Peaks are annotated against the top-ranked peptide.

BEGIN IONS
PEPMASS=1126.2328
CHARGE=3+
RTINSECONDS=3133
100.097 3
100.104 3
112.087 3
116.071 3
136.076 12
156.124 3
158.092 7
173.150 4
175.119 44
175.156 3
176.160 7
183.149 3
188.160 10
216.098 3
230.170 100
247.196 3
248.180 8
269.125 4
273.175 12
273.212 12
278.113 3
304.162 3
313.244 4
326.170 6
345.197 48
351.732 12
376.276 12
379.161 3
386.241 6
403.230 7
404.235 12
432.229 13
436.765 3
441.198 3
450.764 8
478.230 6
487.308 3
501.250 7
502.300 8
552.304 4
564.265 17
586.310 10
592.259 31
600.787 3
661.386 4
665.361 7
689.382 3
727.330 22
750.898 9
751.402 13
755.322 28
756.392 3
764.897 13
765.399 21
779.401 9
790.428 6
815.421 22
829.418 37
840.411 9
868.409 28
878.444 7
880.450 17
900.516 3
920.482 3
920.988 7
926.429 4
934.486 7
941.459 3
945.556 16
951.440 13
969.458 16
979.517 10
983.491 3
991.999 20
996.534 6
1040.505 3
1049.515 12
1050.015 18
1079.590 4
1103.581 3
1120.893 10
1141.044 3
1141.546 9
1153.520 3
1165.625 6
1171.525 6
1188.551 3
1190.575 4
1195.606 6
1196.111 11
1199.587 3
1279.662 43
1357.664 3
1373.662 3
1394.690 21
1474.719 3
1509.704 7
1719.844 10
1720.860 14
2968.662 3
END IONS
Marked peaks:
ion	m/z
y1 +R	175.119
y2 +E	304.162
y3 +V	403.230
y4 +V	502.300
y5 +Y	665.361
y6 +N	779.401
y7 +T	880.450
y8 +V	979.517
y10 +SV	1165.625
y12 +GG	1279.662
y13 +D	1394.690
y14 +D	1509.704
y16 +PL	1719.844
y18 2+ +K[TMT6plex]E	1103.581
b1 +[TMT6plex]-D	345.197
b2 +S	432.229
b3 +C[Carbamidomethyl]	592.259
b4 +Y	755.322
b5 +L	868.409
b6 +T	969.458
b7 +W[Oxidation]	1171.525
b8 2+ +K[TMT6plex]	764.897
b9 2+ +E	829.418
b11 2+ +PL	934.486
b12 2+ +D	991.999
b13 2+ +D	1049.515
b17 2+	1199.587
y1-NH3	158.092
y19-H2O 2+	1195.606
y19-NH3 2+	1196.111
b6-H2O	951.440
b7-H2O	1153.520
b8-NH3 2+	756.392
b12-NH3 2+	983.491
b13-H2O 2+	1040.505
b16-H2O 2+	1141.044
b16-NH3 2+	1141.546
b17-H2O 2+	1190.575
a2	404.235
a3	564.265
a4	727.330
a5	840.411
a6	941.459
internal TN	216.098
internal NY	278.113
internal PLD	326.170
internal TNY	379.161
internal PLDD	441.198
internal VTNY	478.230
internal K[TMT6plex]E	487.308
internal TW[Oxidation]K[TMT6plex]	661.386
internal W[Oxidation]K[TMT6plex]E	689.382
internal TW[Oxidation]K[TMT6plex]E	790.428
imm R-NH3	112.087
imm Y	136.076
whole tag	230.170
b8 2+ iso1	765.399
b13 2+ iso1	1050.015
y16 iso1	1720.860
Top candidate: [TMT6plex]-DSC[Carbamidomethyl]YLTW[Oxidation]K[TMT6plex]EPLDDGGSVVTNYVVER
Match probability: 0.90
Mods: a TMT 6/10/11-plex tag on the N-terminus, carbamidomethylation on C3, oxidation on W7 and a TMT 6/10/11-plex tag on K8 | Chemical formula: C143[13C]8H232N34[15N]2O49S | Precursor mass error: +2.0 ppm | Measured neutral mass: 3375.677 Da | Order not shown by the fragments: P10-L11, S16-V17

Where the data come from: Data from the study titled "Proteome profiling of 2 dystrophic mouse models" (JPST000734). The biological source of the sample is Mus musculus. The peptides come from proteins digested with trypsin. Tandem mass spectra were obtained on Q Exactive by means of HCD fragmentation.